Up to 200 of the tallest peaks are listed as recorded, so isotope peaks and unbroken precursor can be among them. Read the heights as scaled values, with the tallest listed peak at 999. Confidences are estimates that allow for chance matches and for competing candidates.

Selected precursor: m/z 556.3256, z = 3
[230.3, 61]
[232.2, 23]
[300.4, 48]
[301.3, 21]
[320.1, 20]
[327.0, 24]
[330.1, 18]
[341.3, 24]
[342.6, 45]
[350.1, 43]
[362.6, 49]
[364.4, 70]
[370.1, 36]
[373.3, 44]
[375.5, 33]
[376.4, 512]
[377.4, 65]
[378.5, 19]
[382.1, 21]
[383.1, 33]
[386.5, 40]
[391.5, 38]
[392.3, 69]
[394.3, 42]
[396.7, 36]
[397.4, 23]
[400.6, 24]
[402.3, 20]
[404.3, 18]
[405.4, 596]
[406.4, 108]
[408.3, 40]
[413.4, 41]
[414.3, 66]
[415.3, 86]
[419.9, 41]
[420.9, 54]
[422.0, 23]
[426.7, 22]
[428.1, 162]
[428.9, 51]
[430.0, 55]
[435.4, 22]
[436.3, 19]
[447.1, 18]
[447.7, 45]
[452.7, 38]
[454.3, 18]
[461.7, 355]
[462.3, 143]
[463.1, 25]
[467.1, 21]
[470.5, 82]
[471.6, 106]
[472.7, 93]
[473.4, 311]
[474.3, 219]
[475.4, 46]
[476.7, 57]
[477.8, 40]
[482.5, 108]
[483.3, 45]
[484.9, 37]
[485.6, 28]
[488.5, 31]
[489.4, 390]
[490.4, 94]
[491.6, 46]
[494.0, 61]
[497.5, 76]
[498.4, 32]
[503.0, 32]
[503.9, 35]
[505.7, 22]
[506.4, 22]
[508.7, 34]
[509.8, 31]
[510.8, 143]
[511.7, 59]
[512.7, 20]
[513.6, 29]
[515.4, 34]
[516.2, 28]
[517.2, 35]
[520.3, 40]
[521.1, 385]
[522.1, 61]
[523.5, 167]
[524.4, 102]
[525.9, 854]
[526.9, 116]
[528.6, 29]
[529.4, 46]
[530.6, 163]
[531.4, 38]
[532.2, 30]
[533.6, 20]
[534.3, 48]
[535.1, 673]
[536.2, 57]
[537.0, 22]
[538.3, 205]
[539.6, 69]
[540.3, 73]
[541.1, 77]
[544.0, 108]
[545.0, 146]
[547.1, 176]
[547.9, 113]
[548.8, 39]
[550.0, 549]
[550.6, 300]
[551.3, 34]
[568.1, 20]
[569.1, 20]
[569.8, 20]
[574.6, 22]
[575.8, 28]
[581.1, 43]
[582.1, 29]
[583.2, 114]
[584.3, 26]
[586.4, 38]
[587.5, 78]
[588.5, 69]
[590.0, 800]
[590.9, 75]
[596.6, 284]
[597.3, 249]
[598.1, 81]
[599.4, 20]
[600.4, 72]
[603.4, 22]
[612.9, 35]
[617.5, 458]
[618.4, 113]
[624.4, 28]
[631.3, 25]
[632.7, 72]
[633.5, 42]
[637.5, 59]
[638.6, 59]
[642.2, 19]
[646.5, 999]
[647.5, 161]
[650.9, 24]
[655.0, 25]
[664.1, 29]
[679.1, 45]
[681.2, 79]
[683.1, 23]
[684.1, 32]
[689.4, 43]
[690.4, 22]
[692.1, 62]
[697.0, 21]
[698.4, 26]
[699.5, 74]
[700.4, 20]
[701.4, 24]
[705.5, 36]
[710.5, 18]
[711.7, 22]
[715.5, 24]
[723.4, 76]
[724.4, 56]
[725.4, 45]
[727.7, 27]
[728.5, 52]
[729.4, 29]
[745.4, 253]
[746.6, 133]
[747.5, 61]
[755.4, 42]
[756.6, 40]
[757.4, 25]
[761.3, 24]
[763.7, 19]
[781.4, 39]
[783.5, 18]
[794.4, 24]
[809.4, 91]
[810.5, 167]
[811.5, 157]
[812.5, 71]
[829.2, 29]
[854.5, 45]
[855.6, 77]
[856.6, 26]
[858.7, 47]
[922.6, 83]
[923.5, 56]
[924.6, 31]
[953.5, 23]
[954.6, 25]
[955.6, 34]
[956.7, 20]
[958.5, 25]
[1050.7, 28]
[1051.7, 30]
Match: [TMT6plex]-HDAQQLQQLK[TMT6plex]
Estimated confidence: very high
Other possibilities: none found
Modified residues: a TMT 6/10/11-plex tag on the N-terminus and a TMT 6/10/11-plex tag on K10
Chemical formula: C67[13C]8H125N19[15N]2O21
Share of listed intensity explained: 35%
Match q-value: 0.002
Protein match: Retinitis pigmentosa 9 protein (RP9, Q8TA86)
Residues: 37-46
Measured neutral mass: 1665.955 Da
Fragment ions:
y1: 376.4
y2: 489.4
y3: 617.5
y4: 745.4
b5: 809.4
b5^2: 405.4
b6: 922.6
b6^2: 461.7
b7: 1050.7
b7^2: 525.9
b8^2: 590.0
b9^2: 646.5
p-H2O^3: 550.6
y1 13C: 377.4
y2 13C: 490.4
y3 13C: 618.4
y4 13C: 746.6
b6 13C: 923.5

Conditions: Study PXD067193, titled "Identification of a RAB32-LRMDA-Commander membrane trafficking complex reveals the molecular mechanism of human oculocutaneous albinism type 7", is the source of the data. Sample: Homo sapiens. Recorded for this sample: material: GFP-trap pulldown from cultured cells; treatment: GFP-trap pull-down; method: TMT 10plex, high-pH fractionated, SPS-MS3, Proteome Discoverer result file. Peptides were generated by digestion with trypsin. Fragmentation technique: CID. Fragment tolerance: 0.5 m/z.